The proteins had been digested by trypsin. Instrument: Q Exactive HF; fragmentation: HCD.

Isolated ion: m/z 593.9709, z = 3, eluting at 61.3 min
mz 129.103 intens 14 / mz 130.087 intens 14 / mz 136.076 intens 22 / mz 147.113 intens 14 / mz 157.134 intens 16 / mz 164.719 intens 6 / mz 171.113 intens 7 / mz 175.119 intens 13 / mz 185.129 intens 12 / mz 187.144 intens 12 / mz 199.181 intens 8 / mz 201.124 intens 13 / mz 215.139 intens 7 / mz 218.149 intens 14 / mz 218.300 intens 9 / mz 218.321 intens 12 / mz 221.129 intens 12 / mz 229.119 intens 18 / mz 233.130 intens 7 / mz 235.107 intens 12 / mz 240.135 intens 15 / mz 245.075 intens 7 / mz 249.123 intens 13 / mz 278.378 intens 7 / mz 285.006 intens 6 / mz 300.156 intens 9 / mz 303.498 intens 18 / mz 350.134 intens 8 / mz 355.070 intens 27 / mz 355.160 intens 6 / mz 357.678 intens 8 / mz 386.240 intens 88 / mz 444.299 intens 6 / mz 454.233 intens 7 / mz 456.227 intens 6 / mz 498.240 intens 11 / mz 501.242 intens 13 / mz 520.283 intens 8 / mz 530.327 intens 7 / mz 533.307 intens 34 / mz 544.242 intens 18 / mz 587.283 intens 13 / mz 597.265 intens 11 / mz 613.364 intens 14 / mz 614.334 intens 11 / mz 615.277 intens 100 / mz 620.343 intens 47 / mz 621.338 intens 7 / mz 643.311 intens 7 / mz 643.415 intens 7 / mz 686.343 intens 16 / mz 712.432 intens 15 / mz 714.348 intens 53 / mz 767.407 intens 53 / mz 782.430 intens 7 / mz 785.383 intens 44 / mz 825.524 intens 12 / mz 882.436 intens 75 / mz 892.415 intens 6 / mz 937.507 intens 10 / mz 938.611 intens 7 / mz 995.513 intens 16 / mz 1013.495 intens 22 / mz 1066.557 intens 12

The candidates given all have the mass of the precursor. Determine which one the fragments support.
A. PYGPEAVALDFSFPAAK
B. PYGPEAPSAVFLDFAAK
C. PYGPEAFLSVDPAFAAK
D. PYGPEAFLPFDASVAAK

A: PYGPEAVALDFSFPAAK. The b and y ion matches total 14 for A, 4 for B, 4 for C and 4 for D.

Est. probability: 99%
Peak assignments: 129.103 [y(1)-18] | 130.087 [y(1)-17] | 136.076 [imm. Y] | 147.113 [y(1)] | 157.134 [internal-AL-28] | 171.113 [internal-AV] | 185.129 [internal-AL] | 201.124 [y(2)-17] | 218.149 [y(2)] | 229.119 [internal-LD] | 233.130 [a(2)] | 235.107 [internal-FS] | 240.135 [internal-PAA] | 300.156 [internal-EAV] | 350.134 [internal-DFS] | 355.160 [internal-GPEA] | 386.240 [y(4)] | 533.307 [y(5)] | 544.242 [b(5)] | 587.283 [a(6)] | 597.265 [b(6)-18] | 615.277 [b(6)] | 620.343 [y(6)] | 714.348 [b(7)] | 767.407 [y(7)] | 785.383 [b(8)] | 882.436 [y(8)] | 995.513 [y(9)] | 1013.495 [b(10)] | 1066.557 [y(10)]